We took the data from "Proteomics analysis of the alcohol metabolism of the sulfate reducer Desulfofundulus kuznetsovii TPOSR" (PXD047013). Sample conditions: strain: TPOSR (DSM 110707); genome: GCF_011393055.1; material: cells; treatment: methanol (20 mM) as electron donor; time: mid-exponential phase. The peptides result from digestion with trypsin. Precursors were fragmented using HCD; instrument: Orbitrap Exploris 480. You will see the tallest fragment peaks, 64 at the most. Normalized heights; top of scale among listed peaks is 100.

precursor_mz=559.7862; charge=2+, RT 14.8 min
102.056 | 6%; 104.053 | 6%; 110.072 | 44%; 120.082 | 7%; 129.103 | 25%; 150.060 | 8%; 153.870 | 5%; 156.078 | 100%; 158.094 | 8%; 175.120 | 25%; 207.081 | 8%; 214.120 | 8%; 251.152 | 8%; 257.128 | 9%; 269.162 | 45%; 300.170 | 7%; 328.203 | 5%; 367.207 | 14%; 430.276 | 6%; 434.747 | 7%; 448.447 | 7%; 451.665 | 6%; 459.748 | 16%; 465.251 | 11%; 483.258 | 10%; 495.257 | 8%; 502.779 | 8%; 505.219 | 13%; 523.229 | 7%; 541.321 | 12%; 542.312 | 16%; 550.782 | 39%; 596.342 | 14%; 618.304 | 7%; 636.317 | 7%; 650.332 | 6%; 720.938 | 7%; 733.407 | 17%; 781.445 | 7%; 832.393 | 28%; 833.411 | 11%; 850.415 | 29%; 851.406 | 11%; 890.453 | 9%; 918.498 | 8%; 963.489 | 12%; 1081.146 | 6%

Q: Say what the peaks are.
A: 156.08 is y1 +H; 269.16 is y2 +I; 483.26 is y4 +VD; 596.34 is y5 +L; 733.41 is y6 +H; 367.21 is y6²⁺; 918.50 is y8 +GQ; 459.75 is y8²⁺; 495.26 is y9²⁺ +A; 523.23 is b5; 636.32 is b6 +L; 850.42 is b8 +VD; 963.49 is b9 +I; 251.15 is y2-H2O; 465.25 is y4-H2O; 505.22 is b5-H2O; 618.30 is b6-H2O; 832.39 is b8-H2O; 102.06 is a1; 550.78 is precursor-H2O²⁺; 257.13 is AGQ internal; 110.07 is immonium H

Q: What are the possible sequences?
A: EAGQHLVDIH, 99%